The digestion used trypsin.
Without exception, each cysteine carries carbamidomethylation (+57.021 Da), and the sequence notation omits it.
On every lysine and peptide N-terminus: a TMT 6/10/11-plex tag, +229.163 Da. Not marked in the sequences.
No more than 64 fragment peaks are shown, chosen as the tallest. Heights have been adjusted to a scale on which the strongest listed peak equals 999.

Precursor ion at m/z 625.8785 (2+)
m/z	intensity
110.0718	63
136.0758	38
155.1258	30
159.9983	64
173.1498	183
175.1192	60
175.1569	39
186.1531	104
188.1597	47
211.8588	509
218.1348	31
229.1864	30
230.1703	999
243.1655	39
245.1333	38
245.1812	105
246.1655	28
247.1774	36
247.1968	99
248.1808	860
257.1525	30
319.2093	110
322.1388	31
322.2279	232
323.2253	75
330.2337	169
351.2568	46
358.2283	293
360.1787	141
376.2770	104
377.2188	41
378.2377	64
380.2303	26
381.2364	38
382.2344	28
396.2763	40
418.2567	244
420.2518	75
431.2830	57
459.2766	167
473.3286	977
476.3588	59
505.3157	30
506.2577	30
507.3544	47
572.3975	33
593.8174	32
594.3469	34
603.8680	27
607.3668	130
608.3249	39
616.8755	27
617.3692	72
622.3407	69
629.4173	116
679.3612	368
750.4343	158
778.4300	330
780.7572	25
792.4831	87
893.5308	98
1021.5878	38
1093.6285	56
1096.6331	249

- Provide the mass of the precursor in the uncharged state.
  The calculation (m/z − 1.00728) × 2 returns 1249.742 Da.

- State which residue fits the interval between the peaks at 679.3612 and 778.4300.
  Between the peaks lies a gap of 99.0688, matching valine (V), for which the residue mass is 99.0684.

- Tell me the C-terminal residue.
  Lysine, K.

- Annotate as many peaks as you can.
  - y1 +K, 376.2770
- y2 +P, 473.3286
- y3 +V, 572.3975
- y4 +G, 629.4173
- y5 +Y, 792.4831
- y6 +T, 893.5308
- b1 +Q, 358.2283
- b2 +T, 459.2766
- b3 +Y, 622.3407
- b4 +G, 679.3612
- b5 +V, 778.4300
- a1, 330.2337
- a2, 431.2830
- a3, 594.3469
- a5, 750.4343
- parent-H2O++, 616.8755
- parent-NH3++, 617.3692
- internal TYG, 322.1388
- Imm-Y, 136.0758
- tag ion, 230.1703

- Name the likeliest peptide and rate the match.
  QTYGVPK
How sure: secure, 99%

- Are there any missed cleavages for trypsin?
  Zero missed sites.

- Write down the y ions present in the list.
  y1, y2, y3, y4, y5 and y6.